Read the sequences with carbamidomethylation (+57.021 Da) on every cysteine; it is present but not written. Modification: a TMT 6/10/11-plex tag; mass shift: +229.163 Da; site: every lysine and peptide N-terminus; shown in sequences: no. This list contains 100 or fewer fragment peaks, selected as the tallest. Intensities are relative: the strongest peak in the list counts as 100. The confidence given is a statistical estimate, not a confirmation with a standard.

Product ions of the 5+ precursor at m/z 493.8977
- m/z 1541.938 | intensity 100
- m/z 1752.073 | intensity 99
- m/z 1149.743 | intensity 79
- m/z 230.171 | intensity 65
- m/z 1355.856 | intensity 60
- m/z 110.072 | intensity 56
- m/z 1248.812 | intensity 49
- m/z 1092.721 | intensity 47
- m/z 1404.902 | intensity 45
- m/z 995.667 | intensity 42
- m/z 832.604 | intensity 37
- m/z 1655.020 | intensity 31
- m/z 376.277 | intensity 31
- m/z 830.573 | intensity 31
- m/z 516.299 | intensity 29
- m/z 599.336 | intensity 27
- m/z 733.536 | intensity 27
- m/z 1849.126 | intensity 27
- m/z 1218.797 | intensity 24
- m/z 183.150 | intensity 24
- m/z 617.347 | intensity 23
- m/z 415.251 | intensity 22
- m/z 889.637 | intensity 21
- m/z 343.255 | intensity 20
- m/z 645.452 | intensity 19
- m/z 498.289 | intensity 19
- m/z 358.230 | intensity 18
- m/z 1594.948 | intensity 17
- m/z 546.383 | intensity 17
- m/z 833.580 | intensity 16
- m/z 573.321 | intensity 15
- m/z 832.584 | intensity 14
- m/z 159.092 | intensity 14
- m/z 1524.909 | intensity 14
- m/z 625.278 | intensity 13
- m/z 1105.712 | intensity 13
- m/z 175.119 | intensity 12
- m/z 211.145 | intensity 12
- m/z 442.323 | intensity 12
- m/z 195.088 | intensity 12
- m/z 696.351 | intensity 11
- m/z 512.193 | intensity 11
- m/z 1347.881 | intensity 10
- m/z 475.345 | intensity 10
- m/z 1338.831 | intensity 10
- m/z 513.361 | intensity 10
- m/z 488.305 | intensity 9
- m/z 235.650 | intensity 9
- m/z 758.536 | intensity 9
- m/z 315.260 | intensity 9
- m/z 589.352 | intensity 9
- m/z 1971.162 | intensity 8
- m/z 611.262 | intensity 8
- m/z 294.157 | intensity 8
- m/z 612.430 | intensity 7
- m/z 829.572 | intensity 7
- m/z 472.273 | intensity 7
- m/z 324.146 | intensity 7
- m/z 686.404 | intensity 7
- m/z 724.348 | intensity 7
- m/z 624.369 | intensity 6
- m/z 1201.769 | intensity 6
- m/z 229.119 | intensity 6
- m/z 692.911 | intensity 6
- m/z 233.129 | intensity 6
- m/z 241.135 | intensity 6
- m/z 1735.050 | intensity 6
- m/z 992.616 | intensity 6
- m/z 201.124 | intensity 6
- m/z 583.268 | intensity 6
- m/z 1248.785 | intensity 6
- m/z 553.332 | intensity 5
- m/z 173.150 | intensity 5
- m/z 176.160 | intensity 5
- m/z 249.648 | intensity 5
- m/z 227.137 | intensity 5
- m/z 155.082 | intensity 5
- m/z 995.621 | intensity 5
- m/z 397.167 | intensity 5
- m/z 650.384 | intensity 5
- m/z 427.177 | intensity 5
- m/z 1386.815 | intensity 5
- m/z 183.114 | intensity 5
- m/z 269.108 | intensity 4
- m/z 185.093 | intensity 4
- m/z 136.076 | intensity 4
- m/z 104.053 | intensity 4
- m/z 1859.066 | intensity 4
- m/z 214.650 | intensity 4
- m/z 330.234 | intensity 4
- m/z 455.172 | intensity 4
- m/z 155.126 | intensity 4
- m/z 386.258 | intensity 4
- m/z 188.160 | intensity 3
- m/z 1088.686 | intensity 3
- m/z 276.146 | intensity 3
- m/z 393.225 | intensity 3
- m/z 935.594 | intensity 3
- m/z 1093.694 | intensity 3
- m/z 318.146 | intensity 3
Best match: QGTTPPIWHLTDKKR (99%)
Modified residues: only the fixed ones | Chemical formula: C104[13C]12H188N27[15N]3O28 | Calculated mass: 2464.4523 Da | Matched intensity: 47% | Bond coverage: 12 of 14 | Protein match: Double-stranded RNA-specific adenosine deaminase (ADAR, P55265) | Taxon: Homo sapiens | Measured neutral mass: 2464.452 Da
Fragment assignments: 1541.94 y8, 1752.07 y10, 230.17 tag ion, 1355.86 y7, 110.07 immonium H, 1655.02 y9, 516.30 b3, 599.34 b4-18, 1849.13 y11, 1218.80 y6, 183.15 internal-PI-28, 617.35 b4, 415.25 b2, 889.64 y3, 498.29 b3-18, 358.23 b1, 159.09 immonium W, 1524.91 y8-17, 1105.71 y5, 175.12 y1, 211.15 internal-PI, 1338.83 y7-17, 488.31 a3, 589.35 a4, 324.15 internal-WH, 1201.77 y6-17, 1735.05 y10-17, 330.23 a1, 1088.69 y5-17

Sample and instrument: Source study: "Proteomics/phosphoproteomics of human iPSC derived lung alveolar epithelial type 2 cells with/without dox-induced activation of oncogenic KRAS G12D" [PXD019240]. The analysed material came from Homo sapiens. Sample details: strain: iPSC line with NKX2-1 GFP and SFTPC tdTomato reporters; material: iPSC-derived alveolar epithelial type 2 cells; genotype: doxycycline-inducible KRAS G12D in AAVS1; extract: whole proteome; tmt mix: doxycycline vs vehicle. The digesting enzyme was trypsin. Source instrument: Q Exactive HF-X. Processing: isotope clusters collapsed and converted to charge 1; other peaks left as measured.